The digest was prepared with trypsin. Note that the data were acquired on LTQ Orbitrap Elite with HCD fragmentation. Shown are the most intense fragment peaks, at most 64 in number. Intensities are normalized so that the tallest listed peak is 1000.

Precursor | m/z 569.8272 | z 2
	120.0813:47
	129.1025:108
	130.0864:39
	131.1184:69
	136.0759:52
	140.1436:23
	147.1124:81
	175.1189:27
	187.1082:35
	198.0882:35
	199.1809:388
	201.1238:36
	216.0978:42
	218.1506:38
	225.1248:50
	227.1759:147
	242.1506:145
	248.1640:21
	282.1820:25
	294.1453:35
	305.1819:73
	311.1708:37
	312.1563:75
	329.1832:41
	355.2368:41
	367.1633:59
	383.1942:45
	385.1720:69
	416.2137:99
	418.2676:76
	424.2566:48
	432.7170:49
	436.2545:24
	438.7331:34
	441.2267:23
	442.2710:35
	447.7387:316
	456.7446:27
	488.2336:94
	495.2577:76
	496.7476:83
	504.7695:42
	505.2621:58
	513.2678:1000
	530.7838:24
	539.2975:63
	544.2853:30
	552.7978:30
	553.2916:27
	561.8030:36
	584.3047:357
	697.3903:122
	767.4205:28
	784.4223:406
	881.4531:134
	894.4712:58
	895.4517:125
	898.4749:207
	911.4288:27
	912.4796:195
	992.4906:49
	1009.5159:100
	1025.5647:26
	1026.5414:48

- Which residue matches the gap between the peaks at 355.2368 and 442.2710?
  With a residue mass of 87.0320, serine (S) matches the gap of 87.0342.

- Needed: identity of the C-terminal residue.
  That is lysine (K).

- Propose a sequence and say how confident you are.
  LLQSLAPPGDK
Match confidence: 99%

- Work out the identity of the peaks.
  147.11 → y1 +K
416.21 → y4 +PGD
513.27 → y5 +P
584.30 → y6 +A
697.39 → y7 +L
784.42 → y8 +S
912.48 → y9 +Q
456.74 → y9^2
1025.56 → y10 +L
227.18 → b2 +LL
355.24 → b3 +Q
442.27 → b4 +S
129.10 → y1-H2O
130.09 → y1-NH3
495.26 → y5-H2O
894.47 → y9-H2O
895.45 → y9-NH3
447.74 → y9-H2O^2
504.77 → y10-NH3^2
424.26 → b4-H2O
199.18 → a2
198.09 → QS-H2O internal
201.12 → SL internal
216.10 → QS internal
242.15 → LQ internal
282.18 → LAP internal
311.17 → LQS-H2O internal
329.18 → LQS internal
367.16 → PPGD internal

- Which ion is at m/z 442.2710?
  That peak, m/z 442.2710, is b4: the first 4 residues (LLQS), charge 1+.

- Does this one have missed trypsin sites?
  Missed sites: 0.

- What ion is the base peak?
  The ion observed at m/z 513.2678 is y5. It represents the last 5 residues (PPGDK), charge 1+.

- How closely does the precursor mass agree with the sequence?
  Calculation gives m/z 569.8270, hence an error of +0.4 ppm.